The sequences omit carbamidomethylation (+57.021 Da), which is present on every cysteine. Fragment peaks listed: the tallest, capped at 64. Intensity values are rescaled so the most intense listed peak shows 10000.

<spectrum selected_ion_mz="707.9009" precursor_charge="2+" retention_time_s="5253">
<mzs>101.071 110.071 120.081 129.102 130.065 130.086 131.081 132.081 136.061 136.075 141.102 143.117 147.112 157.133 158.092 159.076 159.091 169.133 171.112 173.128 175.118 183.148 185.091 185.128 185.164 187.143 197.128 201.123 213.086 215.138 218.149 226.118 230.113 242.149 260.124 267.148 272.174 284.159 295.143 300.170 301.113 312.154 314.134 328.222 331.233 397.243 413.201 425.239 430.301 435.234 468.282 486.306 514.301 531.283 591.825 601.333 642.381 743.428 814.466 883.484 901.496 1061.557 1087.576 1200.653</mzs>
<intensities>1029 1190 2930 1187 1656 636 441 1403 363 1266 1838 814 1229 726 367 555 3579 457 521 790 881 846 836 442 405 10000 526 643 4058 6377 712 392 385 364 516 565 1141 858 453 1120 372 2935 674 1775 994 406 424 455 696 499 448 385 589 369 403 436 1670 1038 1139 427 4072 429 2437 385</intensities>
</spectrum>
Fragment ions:
y1+: 147.11
y2+: 218.15
y3+: 331.23
y4+: 430.30
y6+: 642.38
y7+: 743.43
y8+: 814.47
y9+: 901.50
y10+: 1087.58
y11+: 1200.65
b2+: 215.14
b3+: 328.22
b4+: 514.30
b5+: 601.33
y1-H2O+: 129.10
y1-NH3+: 130.09
y2-NH3+: 201.12
y9-H2O+: 883.48
y11-H2O++: 591.83
b2-H2O+: 197.13
a2+: 187.14
a4+: 486.31
internal-SA-CO: 131.08
internal-IA-CO: 157.13
internal-SA: 159.08
internal-PD-CO: 185.09
internal-IA: 185.13
internal-PD: 213.09
internal-SAT: 260.12
internal-LW-CO: 272.17
internal-LW: 300.17
internal-PDV: 312.15
internal-TPD: 314.13
internal-TPDV: 413.20
internal-PDVI: 425.24
imm. W: 159.09
Match: TLLWSATPDVIAK
P(correct): 0.99
Calculated monoisotopic mass: 1413.7868 Da; Precursor error: +0.3 ppm; Share of listed intensity explained: 71%; Bond coverage: 10 of 12; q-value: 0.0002; Protein: Oxysterol-binding protein (bma-obr-3, A0A0H5S730); Protein positions: 530-542; Organism: Brugia malayi; Measured neutral mass: 1413.787 Da

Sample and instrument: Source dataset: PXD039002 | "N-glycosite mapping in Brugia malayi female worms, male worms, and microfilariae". Organism: Brugia malayi. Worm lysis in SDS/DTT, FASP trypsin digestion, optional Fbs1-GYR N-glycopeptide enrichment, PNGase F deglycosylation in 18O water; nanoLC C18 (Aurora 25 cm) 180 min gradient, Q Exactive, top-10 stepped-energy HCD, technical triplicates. Sample details: material: microfilariae; time: microfilariae; treatment: PNGase F deglycosylation in 18O water; extract: total tryptic peptides (no enrichment). Cleavage enzyme: trypsin. Tandem mass spectra were obtained on Q Exactive by means of HCD fragmentation.